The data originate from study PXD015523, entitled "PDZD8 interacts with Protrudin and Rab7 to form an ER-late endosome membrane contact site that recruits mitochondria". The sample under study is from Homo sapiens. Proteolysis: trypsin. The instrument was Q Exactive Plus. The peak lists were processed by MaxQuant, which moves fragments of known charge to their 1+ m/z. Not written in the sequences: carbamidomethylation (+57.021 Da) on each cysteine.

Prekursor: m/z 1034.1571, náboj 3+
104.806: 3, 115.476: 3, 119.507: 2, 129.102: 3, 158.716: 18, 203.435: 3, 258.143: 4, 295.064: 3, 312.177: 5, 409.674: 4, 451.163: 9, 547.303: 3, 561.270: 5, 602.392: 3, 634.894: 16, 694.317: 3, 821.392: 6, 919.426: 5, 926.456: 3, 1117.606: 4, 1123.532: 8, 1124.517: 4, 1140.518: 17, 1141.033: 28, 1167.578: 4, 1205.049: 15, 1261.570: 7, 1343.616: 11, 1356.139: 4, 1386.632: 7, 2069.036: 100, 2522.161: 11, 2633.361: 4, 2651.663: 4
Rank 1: GLSASYLEPDRYDEEEEGEESISLAAIK - highly likely, 90%
Formula: C133H206N32O53 | Theoretical neutral mass: 3099.4408 Da | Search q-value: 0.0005 | Source protein: RNA polymerase-associated protein LEO1 (LEO1, Q8WVC0) | Residues: 564-591 | Order not shown by the fragments: G1-S3, S5-Y6, P9-E17, G18-I22, S23-K28
Fragment annotation:
129.102,y1-H2O
258.143,b3
561.270,b6-H2O
602.392,y6
821.392,b8
1117.606,y11
1140.518,y20++
1205.049,y21++
1261.570,y22++
1386.632,y24++
2522.161,y22